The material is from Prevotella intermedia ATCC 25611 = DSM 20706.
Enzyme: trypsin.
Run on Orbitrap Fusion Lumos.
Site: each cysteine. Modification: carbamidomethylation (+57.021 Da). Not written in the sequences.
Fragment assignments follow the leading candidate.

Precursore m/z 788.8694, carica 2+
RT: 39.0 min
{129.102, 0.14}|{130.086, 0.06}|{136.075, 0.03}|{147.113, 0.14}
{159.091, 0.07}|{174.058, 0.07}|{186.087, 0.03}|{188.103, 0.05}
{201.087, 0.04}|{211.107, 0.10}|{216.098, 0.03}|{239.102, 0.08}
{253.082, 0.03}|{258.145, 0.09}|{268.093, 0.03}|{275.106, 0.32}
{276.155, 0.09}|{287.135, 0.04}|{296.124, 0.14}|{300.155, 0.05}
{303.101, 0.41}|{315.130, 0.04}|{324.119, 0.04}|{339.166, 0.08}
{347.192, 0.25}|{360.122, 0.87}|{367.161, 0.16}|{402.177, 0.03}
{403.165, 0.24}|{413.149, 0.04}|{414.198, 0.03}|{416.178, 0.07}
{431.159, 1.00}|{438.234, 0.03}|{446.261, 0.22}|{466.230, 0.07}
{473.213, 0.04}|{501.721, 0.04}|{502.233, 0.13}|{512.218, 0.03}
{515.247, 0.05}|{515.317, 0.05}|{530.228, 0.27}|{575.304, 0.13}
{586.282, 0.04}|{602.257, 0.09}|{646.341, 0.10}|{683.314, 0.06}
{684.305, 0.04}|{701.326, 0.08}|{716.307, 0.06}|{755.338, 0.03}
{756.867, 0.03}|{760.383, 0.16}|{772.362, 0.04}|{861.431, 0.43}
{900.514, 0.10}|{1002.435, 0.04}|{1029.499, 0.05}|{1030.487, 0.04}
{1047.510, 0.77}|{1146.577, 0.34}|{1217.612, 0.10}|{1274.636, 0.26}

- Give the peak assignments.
  y1	147.113
y2	276.155
y3	347.192
y4	446.261
y5	575.304
y6	646.341
y7	760.383
y8	861.431
y9	1047.510
y10	1146.577
y11	1217.612
y12	1274.636
b1	174.058
b2	303.101
b3	360.122
b4	431.159
b5	530.228
b6	716.307
b9	1002.435
y1-H2O	129.102
y1-NH3	130.086
y2-H2O	258.145
y9-H2O	1029.499
y9-NH3	1030.487
b2-CH4SO	239.102
b3-CH4SO	296.124
b4-CH4SO	367.161
b4-H2O	413.149
b5-CH4SO	466.230
b5-H2O	512.218
a2	275.106
a4	403.165
a5	502.233
precursor-CH4SO^2+	756.867
int(NA)	186.087
int(TN-CO)	188.103
int(AE)	201.087
int(TN)	216.098
int(TNA)	287.135
int(AEV)	300.155
int(NAE)	315.130
int(WTN)	402.177
int(NAEV)	414.198
int(TNAE)	416.178
int(WTNA)	473.213
imm(W)	159.091

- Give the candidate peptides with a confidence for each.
  [Delta:H(2)C(2)]-M[Oxidation]EGAVWTNAEVAEK (0.90)